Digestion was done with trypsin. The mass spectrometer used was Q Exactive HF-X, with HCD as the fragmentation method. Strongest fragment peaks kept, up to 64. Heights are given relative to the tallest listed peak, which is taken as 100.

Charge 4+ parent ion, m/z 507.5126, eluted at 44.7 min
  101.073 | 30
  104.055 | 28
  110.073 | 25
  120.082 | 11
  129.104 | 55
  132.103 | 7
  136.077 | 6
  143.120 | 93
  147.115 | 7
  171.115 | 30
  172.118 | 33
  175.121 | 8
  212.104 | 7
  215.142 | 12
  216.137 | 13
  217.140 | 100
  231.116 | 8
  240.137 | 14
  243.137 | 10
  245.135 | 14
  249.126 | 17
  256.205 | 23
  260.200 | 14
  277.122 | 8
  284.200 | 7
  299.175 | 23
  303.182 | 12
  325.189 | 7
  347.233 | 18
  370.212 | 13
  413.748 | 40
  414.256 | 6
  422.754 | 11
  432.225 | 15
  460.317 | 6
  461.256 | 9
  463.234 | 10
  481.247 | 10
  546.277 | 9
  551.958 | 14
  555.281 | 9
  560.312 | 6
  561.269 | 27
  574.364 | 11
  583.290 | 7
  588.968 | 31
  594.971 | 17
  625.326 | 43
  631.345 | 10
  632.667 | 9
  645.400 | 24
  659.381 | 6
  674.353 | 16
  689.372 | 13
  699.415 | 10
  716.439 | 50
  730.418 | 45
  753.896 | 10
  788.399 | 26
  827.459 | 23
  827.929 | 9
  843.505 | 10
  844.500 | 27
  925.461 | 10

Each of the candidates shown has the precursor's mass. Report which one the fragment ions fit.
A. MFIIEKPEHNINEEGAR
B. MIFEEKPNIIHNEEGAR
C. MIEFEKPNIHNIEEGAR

C fits best. Matching b and y ions: 6 for A, 12 for B and 15 for C.

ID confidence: firm, 99%
Explained peaks: {"104.055": "imm(M)", "110.073": "imm(H)", "120.082": "imm(F)", "175.121": "y1+", "217.140": "a2+", "245.135": "b2+", "303.182": "y3+", "325.189": "internal PNI", "432.225": "y4+", "463.234": "y8++", "551.958": "y14+++", "561.269": "y5+", "594.971": "y15+++", "625.326": "y11++", "632.667": "y16+++", "674.353": "y6+", "689.372": "y12++", "753.896": "y13++", "788.399": "y7+", "925.461": "y8+"}
Apparently also in the isolation window: GLQAANISKL [z=2] - y1+ 132.103, b2+ 171.115, y2+ 260.200, b3+ 299.175, y3+ 347.233, b4+ 370.212, y4+ 460.317, y5+ 574.364, y6+ 645.400, y7+ 716.439, y8+ 844.500